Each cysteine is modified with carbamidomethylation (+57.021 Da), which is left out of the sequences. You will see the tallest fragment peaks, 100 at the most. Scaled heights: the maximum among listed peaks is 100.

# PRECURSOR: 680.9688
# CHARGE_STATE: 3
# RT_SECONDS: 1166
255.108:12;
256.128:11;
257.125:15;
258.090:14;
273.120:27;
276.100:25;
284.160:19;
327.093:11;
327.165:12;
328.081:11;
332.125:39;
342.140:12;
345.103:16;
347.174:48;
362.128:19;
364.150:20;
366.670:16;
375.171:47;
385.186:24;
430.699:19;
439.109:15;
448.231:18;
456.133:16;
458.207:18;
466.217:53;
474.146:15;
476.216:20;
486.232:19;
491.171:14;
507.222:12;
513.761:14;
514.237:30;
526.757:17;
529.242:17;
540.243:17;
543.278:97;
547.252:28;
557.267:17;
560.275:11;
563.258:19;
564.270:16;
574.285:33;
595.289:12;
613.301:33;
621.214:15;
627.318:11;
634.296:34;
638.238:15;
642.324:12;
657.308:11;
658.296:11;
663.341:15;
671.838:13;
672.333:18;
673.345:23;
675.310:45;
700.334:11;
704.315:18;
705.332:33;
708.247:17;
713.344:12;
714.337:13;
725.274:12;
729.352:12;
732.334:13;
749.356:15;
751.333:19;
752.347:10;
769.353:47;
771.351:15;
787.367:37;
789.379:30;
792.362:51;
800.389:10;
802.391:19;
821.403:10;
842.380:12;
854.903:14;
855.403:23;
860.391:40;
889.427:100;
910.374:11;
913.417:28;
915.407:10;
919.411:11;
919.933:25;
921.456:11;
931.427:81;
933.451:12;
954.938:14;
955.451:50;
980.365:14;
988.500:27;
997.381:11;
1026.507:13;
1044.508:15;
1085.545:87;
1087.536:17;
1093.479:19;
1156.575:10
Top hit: MSGVTAQGQALSGQSFEDNN [confident, 99%]
Precursor error: -0.4 ppm | Cleavages seen: 13 of 19 | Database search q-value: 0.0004 | Cleavage: one end was not made by the enzyme
Peak labels: y3 = 362.128, y4 = 491.171, y5 = 638.238, y6 = 725.274, y9 = 997.381, b3 = 276.100, b4 = 375.171, b5 = 476.216, b6 = 547.252, b7 = 675.310, b8 = 732.334, b9 = 860.391, b10 = 931.427, b11 = 1044.508, y3-17 = 345.103, y4-17 = 474.146, y5-17 = 621.214, y6-17 = 708.247, b3-18 = 258.090, b5-18 = 458.207, b6-18 = 529.242, b9-18 = 842.380, b10-18 = 913.417, b11-18 = 1026.507, a4 = 347.174, internal-SGQ-18 = 255.108, internal-AQG = 257.125, internal-SGQ = 273.120, internal-SFE = 364.150

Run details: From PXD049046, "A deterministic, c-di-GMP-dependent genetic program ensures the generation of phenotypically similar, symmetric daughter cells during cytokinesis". Sample source (organism): Myxococcus xanthus. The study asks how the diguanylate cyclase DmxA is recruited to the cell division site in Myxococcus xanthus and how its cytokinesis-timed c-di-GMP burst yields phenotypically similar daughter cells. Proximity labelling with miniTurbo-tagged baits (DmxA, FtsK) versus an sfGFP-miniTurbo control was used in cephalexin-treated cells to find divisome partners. Protein cleavage by trypsin. The fragmentation method was HCD, and the measurements were made on Orbitrap Exploris 480.